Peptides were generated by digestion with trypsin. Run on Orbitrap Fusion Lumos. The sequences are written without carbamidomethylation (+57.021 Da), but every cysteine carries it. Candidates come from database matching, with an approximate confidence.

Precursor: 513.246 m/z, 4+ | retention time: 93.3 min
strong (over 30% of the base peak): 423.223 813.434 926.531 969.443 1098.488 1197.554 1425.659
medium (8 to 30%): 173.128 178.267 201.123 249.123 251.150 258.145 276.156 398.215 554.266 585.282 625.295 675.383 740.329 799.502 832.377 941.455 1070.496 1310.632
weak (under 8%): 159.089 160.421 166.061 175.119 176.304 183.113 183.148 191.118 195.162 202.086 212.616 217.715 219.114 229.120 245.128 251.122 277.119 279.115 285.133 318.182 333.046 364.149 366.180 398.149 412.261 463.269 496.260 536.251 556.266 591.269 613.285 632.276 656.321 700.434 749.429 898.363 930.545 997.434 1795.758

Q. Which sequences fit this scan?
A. SLDKEQMHEVLDAMFEK
Certainty: 99%

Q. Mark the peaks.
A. b_9 = 1098.488 | y_3 = 423.223 | b_10 = 1197.554 | b_12 = 1425.659 | b_8 = 969.443 | y_4 = 554.266 | a_2 = 173.128 | y_6 = 740.329 | y_5 = 625.295 | a_9 = 1070.496 | a_8 = 941.455 | b_2 = 201.123 | y_2 = 276.156 | y_2-H2O = 258.145 | b_11 = 1310.632 | int FE-CO = 249.123 | b_7 = 832.377 | int FE = 277.119 | int MF-CO = 251.122 | int HEV = 366.180 | int MHE = 398.149 | b_5-NH3 = 556.266 | b_2-H2O = 183.113 | int MF = 279.115 | int LD = 229.120 | y_13+++ = 536.251

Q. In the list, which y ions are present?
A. y2, y3, y4, y5, y6 and y13.